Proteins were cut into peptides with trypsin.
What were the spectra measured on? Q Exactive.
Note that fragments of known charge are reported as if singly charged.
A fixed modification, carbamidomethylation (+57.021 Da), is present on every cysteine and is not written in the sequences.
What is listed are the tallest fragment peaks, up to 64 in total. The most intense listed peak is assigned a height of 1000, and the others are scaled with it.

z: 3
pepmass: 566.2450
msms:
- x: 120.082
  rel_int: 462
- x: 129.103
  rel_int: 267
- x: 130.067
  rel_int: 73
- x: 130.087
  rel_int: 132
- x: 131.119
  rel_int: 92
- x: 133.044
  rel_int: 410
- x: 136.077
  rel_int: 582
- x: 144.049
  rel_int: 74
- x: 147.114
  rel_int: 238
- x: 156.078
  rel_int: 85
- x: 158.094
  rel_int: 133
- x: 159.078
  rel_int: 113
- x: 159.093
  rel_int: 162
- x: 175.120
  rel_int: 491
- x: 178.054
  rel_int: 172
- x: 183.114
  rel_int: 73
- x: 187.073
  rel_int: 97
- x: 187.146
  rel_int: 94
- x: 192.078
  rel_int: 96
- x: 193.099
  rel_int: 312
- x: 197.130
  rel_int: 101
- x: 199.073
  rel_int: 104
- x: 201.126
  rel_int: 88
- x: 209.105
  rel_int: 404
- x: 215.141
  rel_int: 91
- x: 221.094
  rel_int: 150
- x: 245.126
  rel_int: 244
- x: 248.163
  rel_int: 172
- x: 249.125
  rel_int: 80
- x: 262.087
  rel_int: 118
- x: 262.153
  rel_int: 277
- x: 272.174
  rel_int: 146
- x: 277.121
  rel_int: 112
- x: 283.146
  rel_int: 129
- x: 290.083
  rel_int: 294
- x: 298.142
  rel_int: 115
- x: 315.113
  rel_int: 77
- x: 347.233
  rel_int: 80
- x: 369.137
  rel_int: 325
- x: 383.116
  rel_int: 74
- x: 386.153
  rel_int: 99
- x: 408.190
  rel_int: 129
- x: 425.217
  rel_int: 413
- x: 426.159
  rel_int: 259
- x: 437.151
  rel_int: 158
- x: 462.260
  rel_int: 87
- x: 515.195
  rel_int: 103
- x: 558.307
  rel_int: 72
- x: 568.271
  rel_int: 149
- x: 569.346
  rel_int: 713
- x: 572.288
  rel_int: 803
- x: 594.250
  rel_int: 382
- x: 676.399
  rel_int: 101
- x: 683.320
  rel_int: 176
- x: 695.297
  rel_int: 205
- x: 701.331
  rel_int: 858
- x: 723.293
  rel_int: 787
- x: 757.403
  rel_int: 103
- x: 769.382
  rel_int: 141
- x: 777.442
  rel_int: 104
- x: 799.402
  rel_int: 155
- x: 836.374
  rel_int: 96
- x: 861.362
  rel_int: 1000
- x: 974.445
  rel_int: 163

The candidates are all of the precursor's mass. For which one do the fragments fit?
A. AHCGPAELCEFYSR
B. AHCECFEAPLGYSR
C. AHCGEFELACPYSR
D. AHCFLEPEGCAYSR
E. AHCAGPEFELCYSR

It's A: AHCGPAELCEFYSR. Matched b and y ion counts: 13 for A, 5 for B, 6 for C, 5 for D and 8 for E.

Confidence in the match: high
Identified fragments: 861.362 y6+ | 701.331 y5+ | 572.288 y4+ | 723.293 b7+ | 136.077 immonium Y | 175.120 y1+ | 120.082 immonium F | 425.217 y3+ | 133.044 immonium C(cam) | 209.105 b2+ | 594.250 b6+ | 369.137 b3+ | 290.083 int CE | 262.153 y2+ | 426.159 b4+ | 245.126 y2-NH3+ | 695.297 a7+ | 683.320 y5-H2O+ | 974.445 y7+ | 437.151 int CEF | 158.094 y1-NH3+ | 408.190 y3-NH3+ | 262.087 int CE-CO | 298.142 int PAE | 277.121 int EF | 386.153 int CGPA | 836.374 b8+ | 249.125 int EF-CO | 315.113 int CGP